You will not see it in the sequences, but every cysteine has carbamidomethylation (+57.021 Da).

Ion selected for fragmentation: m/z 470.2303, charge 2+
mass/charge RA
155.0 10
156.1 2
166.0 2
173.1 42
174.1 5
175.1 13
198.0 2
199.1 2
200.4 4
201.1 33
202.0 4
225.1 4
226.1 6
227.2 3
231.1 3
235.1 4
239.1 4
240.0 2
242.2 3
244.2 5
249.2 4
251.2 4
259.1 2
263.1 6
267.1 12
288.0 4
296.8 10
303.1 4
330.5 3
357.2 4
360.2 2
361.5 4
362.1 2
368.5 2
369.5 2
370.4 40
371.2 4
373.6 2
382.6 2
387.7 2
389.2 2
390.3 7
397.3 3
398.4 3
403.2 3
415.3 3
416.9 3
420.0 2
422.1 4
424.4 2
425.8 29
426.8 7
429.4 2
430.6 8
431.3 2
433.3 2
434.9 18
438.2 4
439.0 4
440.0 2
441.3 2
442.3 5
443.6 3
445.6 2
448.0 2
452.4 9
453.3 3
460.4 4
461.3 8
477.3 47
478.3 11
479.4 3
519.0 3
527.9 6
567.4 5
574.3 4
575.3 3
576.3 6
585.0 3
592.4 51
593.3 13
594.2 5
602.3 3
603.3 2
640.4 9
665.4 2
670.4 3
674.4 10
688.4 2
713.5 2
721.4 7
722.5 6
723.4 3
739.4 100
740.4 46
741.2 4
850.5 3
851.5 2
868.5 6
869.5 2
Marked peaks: 175.1 -> y1 +R; 390.3 -> y3 +SK; 477.3 -> y4 +S; 592.4 -> y5 +D; 296.8 -> y5 2+; 739.4 -> y6 +F; 370.4 -> y6 2+; 868.5 -> y7 +E; 434.9 -> y7 2+; 201.1 -> b2 +AE; 574.3 -> y5-H2O; 721.4 -> y6-H2O; 425.8 -> y7-H2O 2+; 173.1 -> a2; 478.3 -> y4 M+1; 593.3 -> y5 M+1; 740.4 -> y6 M+1; 869.5 -> y7 M+1
Assignment: AEFDSSKR, 99%
Mods: none; Calculated mass: 938.4458 Da; Matched intensity: 61%; Cleavages seen: 6 of 7; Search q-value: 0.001; Observed mass: 938.446 Da

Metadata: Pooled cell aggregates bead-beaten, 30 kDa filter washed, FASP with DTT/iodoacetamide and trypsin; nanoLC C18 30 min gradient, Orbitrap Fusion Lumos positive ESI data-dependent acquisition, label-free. Conditions of this sample: organism: enrichment culture (Acetobacterium wieringae and Comamonas sp.); material: cells; medium: H2/bicarbonate minimal medium; treatment: isoprene; time: 10 days. Proteins were cut into peptides with trypsin. Setup: Orbitrap Fusion Lumos, HCD. Fragments were measured at unit resolution, so match them within 0.5 m/z.